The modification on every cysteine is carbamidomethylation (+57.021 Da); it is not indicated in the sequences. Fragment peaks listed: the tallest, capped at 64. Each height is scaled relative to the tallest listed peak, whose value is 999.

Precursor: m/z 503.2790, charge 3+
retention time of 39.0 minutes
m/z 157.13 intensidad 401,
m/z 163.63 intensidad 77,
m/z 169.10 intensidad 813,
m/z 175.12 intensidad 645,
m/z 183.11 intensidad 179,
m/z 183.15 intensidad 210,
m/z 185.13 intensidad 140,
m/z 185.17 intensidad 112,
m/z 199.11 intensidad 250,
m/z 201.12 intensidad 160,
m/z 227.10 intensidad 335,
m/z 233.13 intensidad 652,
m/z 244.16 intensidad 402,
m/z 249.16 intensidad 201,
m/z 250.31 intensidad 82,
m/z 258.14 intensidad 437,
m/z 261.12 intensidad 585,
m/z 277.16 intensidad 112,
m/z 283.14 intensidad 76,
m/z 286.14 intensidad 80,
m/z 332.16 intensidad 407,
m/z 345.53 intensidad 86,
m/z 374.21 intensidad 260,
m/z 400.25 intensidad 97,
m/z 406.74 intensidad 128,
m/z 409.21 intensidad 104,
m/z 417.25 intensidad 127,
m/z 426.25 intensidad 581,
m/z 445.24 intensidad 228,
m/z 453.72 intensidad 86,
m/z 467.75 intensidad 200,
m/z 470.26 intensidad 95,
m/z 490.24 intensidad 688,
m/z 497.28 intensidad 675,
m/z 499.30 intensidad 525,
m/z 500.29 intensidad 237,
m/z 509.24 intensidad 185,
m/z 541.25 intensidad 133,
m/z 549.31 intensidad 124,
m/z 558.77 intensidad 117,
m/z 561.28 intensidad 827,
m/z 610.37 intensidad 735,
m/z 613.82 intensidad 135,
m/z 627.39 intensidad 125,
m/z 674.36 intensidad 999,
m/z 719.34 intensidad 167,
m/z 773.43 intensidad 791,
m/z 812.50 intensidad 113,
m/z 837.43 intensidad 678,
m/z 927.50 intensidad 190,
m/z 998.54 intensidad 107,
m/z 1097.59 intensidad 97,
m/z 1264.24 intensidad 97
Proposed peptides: {"ALPEVADGQKPVQR": "high, 99%"}
Elemental formula: C65H110N20O21
Monoisotopic mass: 1506.8154 Da
Mass error: -0.2 ppm
Intensity explained: 25%
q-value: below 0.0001
From protein: DNA topoisomerase 4 subunit A (parC, Q1LKD0)
Residues: 39-52
Neutral mass: 1506.815 Da
Stretches of unproven order: A1-L2, G8-Q9, P11-Q13
What each peak is: 175.12 [y1], 499.30 [y4], 627.39 [y5], 406.74 [y7++], 927.50 [y8], 998.54 [y9], 1097.59 [y10], 549.31 [y10++], 613.82 [y11++], 185.13 [b2], 610.37 [y5-NH3], 157.13 [a2], 497.28 [precursor-H2O+++]

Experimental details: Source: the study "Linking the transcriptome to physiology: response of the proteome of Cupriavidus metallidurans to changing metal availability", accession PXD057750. Source organism: Cupriavidus metallidurans CH34. Cupriavidus metallidurans CH34 and its plasmid-free derivative AE104 were challenged with a toxic metal mix or starved of metals with EDTA and compared with untreated controls. Label-free bottom-up proteomics measured the proteome changes after 3 hours (1.5 cell duplications), in soluble and membrane fractions. Experimental condition: medium: Tris-buffered mineral salt medium with sodium gluconate. Cleaved with trypsin. Precursors were fragmented using HCD; instrument: Orbitrap Exploris 480.